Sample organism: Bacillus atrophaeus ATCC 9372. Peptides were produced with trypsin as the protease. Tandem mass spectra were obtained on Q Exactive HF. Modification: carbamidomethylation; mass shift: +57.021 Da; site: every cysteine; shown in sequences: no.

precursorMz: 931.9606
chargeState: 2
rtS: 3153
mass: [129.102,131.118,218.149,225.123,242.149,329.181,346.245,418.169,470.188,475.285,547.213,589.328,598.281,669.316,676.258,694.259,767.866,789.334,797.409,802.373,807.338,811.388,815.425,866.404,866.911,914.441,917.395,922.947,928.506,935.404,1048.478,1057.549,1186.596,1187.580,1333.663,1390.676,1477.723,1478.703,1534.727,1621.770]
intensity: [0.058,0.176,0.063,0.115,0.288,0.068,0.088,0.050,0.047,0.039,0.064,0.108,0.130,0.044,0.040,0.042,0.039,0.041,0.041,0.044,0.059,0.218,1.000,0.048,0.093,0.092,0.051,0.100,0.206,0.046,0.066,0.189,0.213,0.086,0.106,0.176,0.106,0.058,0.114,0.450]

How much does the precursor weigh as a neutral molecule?
The calculation (m/z − 1.00728) × 2 returns 1861.907 Da.

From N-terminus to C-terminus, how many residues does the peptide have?
The peptide has 17 residues.

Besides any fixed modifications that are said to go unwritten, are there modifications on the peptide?
No.

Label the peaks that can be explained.
y1-H2O 129.10
y2 218.15
b2-NH3 225.12
b2 242.15
b3 329.18
y3 346.25
int(PENE) 470.19
y4 475.29
y5 589.33
int(PENEK) 598.28
int(PENEKA) 669.32
y14²⁺ 767.87
b8-NH3 789.33
y7-H2O 797.41
y15-H2O²⁺ 802.37
y15²⁺ 811.39
y7 815.43
y16-H2O²⁺ 866.40
y16-NH3²⁺ 866.91
b9-H2O 917.40
prec-H2O²⁺ 922.95
y8 928.51
b9 935.40
b10 1048.48
y9 1057.55
y10 1186.60
y11 1333.66
y12 1390.68
y13 1477.72
y14 1534.73
y15 1621.77

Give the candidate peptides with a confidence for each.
{"LQSGSGFEELPENEKAK": "very high, 99%"}

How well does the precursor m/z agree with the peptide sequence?
A theoretical m/z of 931.9602 puts the error at +0.5 ppm.

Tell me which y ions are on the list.
y2, y3, y4, y5, y7, y8, y9, y10, y11, y12, y13, y14 and y15.

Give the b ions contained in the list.
b2, b3, b9 and b10.

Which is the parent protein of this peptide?
FMN dependent NADH:quinone oxidoreductase (azoR, A0ABM5M1B0), residues 63 to 79.